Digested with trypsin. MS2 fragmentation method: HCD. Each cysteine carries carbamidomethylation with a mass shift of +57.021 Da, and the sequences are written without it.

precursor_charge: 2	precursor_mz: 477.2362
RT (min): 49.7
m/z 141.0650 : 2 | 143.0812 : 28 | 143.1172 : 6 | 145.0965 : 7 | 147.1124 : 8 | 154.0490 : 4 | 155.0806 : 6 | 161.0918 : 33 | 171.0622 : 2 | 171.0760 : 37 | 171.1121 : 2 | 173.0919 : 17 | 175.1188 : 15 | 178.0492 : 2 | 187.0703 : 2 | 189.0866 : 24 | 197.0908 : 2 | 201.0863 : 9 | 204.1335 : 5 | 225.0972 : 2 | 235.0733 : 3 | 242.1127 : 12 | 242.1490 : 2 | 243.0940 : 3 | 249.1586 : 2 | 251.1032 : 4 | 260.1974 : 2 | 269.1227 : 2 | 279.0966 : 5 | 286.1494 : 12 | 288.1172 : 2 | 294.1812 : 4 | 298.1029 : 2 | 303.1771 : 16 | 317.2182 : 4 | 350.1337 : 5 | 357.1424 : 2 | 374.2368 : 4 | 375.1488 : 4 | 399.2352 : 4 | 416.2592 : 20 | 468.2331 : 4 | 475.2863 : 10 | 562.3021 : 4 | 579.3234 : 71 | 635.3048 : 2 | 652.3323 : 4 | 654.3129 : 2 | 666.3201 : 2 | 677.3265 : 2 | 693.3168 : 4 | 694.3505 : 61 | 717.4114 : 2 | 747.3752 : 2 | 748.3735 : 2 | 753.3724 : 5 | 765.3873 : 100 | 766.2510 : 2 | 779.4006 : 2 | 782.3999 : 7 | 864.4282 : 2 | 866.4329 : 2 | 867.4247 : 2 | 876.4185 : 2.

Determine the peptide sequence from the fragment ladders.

The precursor sits at m/z 477.2362 with charge 2+, so the neutral mass is 952.458 Da.

y series, read from the C-terminus, starting from water plus a proton (19.018):
y1 175.1188: +156.1010 = R
y2 303.1771: +128.0583 = Q
y3 416.2592: +113.0821 = L/I
y4 579.3234: +163.0642 = Y
y5 694.3505: +115.0271 = D
y6 765.3873: +71.0368 = A
y7 866.4329: +101.0456 = T
Spacing between the final y ion and MH+: 87.03 = S

From the N-terminus, the b series, with one proton (1.007) as its origin:
b2 189.0866: +188.0793 = possibly G + M, or S + T (order not shown)
b? 375.1488: +186.0622 = possibly W, or A + D, or E + G (order not shown)

STADYIQR is the matched peptide, and its calculated mass is 952.461 Da. The mass differences alone cannot distinguish L from I.

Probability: 99%
Peak identities: 145.0965: internal TA-CO, 155.0806: internal TA-H2O, 161.0918: a2, 171.0760: b2-H2O, 173.0919: internal TA, 175.1188: y1, 187.0703: internal AD, 189.0866: b2, 242.1127: b3-H2O, 242.1490: internal IQ, 251.1032: internal DY-CO, 279.0966: internal DY, 286.1494: y2-NH3, 288.1172: internal TAD, 303.1771: y2, 350.1337: internal ADY, 357.1424: b4-H2O, 375.1488: b4, 399.2352: y3-NH3, 416.2592: y3, 468.2331: precursor-H2O^2+, 562.3021: y4-NH3, 579.3234: y4, 677.3265: y5-NH3, 694.3505: y5, 747.3752: y6-H2O, 765.3873: y6, 866.4329: y7